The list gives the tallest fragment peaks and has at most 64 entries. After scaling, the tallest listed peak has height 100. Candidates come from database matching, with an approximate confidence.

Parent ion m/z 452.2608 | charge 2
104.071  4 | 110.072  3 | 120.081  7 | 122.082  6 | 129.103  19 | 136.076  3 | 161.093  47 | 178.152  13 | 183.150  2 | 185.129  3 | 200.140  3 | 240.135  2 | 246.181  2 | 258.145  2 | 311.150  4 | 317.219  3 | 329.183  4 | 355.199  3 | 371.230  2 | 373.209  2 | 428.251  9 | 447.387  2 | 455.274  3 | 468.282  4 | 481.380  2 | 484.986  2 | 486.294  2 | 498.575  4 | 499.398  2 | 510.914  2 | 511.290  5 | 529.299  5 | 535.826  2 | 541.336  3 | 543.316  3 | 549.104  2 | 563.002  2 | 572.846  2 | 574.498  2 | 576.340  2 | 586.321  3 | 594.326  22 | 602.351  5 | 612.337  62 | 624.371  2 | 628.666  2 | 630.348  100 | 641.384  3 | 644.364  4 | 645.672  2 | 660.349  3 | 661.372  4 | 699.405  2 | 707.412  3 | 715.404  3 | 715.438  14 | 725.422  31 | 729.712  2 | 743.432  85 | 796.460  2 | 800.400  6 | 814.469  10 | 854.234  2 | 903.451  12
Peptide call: KEAVTTIAA
P(correct): 99%
Other contenders: none found
Theoretical neutral mass: 902.5073 Da
Precursor mass error: -0.3 ppm
Backbone bonds with an ion: 7 of 8
Peak labels: [(161.09, "y(2)"), (185.13, "internal IA"), (240.14, "b(2)-18"), (258.15, "b(2)"), (329.18, "b(3)"), (373.21, "internal AVTT"), (428.25, "b(4)"), (511.29, "b(5)-18"), (529.30, "b(5)"), (602.35, "a(6)"), (612.34, "b(6)-18"), (630.35, "b(6)"), (715.44, "a(7)"), (725.42, "b(7)-18"), (743.43, "b(7)"), (796.46, "b(8)-18"), (814.47, "b(8)")]

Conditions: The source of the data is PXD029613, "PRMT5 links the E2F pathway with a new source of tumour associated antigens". The sample was prepared from Homo sapiens. Sample conditions: strain: HCT116; material: colon cancer cells. The peptides were analyzed without enzymatic digestion. Spectra were acquired on Orbitrap Fusion Lumos.